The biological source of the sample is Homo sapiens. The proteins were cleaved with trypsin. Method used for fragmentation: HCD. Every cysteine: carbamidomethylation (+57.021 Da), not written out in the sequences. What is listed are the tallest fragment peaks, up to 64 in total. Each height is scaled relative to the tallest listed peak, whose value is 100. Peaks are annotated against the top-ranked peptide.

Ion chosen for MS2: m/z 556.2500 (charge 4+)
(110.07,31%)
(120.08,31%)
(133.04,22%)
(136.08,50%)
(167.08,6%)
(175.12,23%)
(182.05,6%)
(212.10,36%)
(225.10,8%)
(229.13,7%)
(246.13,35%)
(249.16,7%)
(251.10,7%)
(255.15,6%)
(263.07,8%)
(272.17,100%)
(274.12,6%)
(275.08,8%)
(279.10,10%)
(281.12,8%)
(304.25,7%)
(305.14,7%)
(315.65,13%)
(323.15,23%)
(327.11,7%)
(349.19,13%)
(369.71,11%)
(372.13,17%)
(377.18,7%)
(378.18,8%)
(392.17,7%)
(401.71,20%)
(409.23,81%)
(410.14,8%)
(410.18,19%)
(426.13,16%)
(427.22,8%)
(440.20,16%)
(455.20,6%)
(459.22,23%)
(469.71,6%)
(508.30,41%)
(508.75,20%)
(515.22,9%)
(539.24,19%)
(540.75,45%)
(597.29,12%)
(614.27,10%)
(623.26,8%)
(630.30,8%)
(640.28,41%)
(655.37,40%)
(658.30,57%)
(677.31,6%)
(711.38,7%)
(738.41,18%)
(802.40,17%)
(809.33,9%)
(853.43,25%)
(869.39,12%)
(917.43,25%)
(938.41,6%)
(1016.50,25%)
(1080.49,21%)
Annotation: 272.17 y2, 409.23 y3, 658.30 b6, 136.08 imm(Y), 540.75 y8 2+, 640.28 b6-H2O, 508.30 y4, 655.37 y5, 212.10 int. PN, 246.13 int. CI-CO, 120.08 imm(F), 110.07 imm(H), 1016.50 y8-CH4SO, 917.43 y7, 853.43 y7-CH4SO, 175.12 y1, 323.15 b3, 459.22 y7 2+, 133.04 imm(C(cam)), 1080.49 y8, 508.75 y8-CH4SO 2+, 401.71 y6 2+, 539.24 b5-H2O, 410.18 b4, 738.41 y6-CH4SO, 372.13 int. PNC, 802.40 y6, 426.13 int. YDM[+15.9949], 869.39 b8, 597.29 y9 2+, 369.71 y6-CH4SO 2+, 279.10 int. YD, 515.22 b9 2+, 225.10 int. HS, 275.08 int. NC, 378.18 b7 2+, 263.07 int. DM[+15.9949], 410.14 int. DM[+15.9949]F, 427.22 y7-CH4SO 2+, 630.30 a6, 251.10 int. YD-CO, 305.14 b3-H2O, 392.17 b4-H2O, 677.31 y10 2+, 255.15 y2-NH3, 274.12 int. CI
Candidate peptides:
1) ANHSFTPNCIYDM[+15.9949]FVHPR (very likely)
PTMs: oxidation on M13
Theoretical neutral mass: 2220.9833 Da
Share of listed intensity explained: 88%
Species: Homo sapiens
Observed mass: 2220.971 Da